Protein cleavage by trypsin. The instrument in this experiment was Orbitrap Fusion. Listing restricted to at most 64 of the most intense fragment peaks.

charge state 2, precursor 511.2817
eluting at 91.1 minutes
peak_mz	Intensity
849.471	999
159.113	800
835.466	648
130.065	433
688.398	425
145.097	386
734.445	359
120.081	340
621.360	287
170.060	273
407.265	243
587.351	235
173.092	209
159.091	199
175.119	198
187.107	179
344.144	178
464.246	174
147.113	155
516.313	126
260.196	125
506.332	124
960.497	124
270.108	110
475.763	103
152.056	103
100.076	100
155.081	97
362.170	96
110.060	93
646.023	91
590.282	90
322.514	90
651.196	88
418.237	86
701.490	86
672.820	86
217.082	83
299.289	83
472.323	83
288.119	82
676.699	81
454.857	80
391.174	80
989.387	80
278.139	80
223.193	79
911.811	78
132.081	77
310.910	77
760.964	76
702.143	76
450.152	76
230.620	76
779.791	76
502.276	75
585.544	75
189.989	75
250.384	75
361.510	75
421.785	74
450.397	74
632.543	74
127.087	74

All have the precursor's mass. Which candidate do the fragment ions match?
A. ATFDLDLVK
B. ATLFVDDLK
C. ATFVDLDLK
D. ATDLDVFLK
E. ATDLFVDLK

ATDLDVFLK (D). The counts of b and y ions that match are 4 for A, 5 for B, 5 for C, 10 for D and 8 for E.

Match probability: 99%
What each peak is:
120.08	imm(F)
145.10	a2
147.11	y1
155.08	b2-18
173.09	b2
260.20	y2
270.11	b3-18
288.12	b3
344.14	int DLD
362.17	int DVF
407.27	y3
475.76	y8^2
502.28	prec-18^2
506.33	y4
621.36	y5
734.45	y6
849.47	y7